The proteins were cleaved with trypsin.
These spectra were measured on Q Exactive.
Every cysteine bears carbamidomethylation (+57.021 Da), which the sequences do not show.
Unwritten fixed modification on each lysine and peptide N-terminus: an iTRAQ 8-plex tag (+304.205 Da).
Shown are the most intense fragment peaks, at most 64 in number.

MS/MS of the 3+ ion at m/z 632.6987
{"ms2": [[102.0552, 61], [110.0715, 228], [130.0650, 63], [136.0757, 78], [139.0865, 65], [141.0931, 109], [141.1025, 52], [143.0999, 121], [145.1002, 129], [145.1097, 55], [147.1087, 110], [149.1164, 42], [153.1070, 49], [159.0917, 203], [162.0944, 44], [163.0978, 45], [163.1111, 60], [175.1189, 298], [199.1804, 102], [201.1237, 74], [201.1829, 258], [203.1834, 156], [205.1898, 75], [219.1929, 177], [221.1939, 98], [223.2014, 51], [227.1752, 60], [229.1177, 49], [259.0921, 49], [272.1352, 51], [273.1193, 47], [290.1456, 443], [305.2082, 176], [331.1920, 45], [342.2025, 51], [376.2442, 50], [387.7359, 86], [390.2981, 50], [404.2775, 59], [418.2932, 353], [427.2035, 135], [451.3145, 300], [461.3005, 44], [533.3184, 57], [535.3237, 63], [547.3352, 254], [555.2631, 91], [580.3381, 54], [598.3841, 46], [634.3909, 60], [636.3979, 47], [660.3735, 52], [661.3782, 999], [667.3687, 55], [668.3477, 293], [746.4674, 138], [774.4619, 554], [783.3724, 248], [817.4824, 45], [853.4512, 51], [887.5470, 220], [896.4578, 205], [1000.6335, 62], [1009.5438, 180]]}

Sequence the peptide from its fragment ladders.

Precursor record: m/z 632.6987 | charge 3+ | neutral mass 1895.074 Da.

y ladder, starting at 19.018 for water plus a proton, read from the C-terminus:
y1 175.1189: +156.1011 = R
y2 290.1456: +115.0267 = a gap consistent with D
y3 427.2035: +137.0579 = H
y4 555.2631: +128.0596 = Q
y5 668.3477: +113.0846 = L/I
y6 783.3724: +115.0247 = D
y7 896.4578: +113.0854 = L/I
y8 1009.5438: +113.0860 = L/I
Step from the final y ion to the whole peptide (MH+): 886.54 = an unassigned stretch

b fragments, read from the N-terminus, starting with one proton (1.007):
b1 418.2932: +417.2859 = L/I with the terminal +304.21
b2 547.3352: +129.0420 = E
b3 661.3782: +114.0430 = N
b4 774.4619: +113.0837 = L/I
b5 887.5470: +113.0851 = L/I
b6 1000.6335: +113.0865 = L/I

From these steps alone: LENLLLLDLQH[115.0267 Da]R. Each L may be isoleucine.

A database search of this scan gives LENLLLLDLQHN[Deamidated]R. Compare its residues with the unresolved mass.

The gap of 115.0267 is N[Deamidated], calculated 115.027.
Total: 1895.078 Da calculated, 1895.074 Da from the precursor.

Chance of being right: 99%
Annotation:
661.3782: b3
774.4619: b4
290.1456: y2
418.2932: b1
175.1189: y1
668.3477: y5
547.3352: b2
783.3724: y6
110.0715: immonium H
887.5470: b5
896.4578: y7
1009.5438: y8
746.4674: a4
427.2035: y3
199.1804: internal LL-CO
555.2631: y4
201.1237: internal LD-CO
1000.6335: b6
102.0552: immonium E
227.1752: internal LL
342.2025: internal LLD
272.1352: y2-H2O
390.2981: a1
229.1177: internal LD
273.1193: y2-NH3